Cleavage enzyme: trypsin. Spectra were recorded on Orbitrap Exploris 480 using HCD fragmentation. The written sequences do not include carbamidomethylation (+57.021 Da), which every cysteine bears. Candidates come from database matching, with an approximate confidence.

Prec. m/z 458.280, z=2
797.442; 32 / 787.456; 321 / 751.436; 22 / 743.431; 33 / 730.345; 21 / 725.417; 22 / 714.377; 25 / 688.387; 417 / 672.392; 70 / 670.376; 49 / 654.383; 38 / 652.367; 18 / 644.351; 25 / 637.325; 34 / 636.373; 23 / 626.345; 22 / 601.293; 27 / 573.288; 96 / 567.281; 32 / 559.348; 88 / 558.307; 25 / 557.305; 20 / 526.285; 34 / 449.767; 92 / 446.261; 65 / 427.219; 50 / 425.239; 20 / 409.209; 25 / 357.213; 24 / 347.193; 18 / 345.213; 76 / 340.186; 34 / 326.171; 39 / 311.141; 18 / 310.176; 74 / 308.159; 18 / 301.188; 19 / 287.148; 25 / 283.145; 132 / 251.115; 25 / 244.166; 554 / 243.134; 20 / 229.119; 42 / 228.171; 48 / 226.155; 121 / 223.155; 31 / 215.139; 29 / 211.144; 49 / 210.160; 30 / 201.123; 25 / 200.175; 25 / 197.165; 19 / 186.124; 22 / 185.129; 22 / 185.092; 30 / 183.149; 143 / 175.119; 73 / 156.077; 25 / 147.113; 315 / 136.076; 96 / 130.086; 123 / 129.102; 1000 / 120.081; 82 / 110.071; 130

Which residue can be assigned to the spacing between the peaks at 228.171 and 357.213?
Subtraction gives 129.042, which matches the residue mass of glutamate (E) (129.043).

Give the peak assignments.
y1 147.113
y2 244.166
y3 345.213
y4 446.261
y5 559.348
y6 688.387
y7 787.456
b2 228.171
b3 357.213
b6 672.392
y1-H2O 129.102
y1-NH3 130.086
y2-H2O 226.155
y6-H2O 670.376
b2-H2O 210.160
b2-NH3 211.144
b3-NH3 340.186
b6-H2O 654.383
b7-H2O 751.436
a2 200.175
p-NH3++ 449.767
internal VE-CO 201.123
internal IT 215.139
internal VE 229.119
internal EI 243.134

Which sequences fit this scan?
KVEITTPK, confident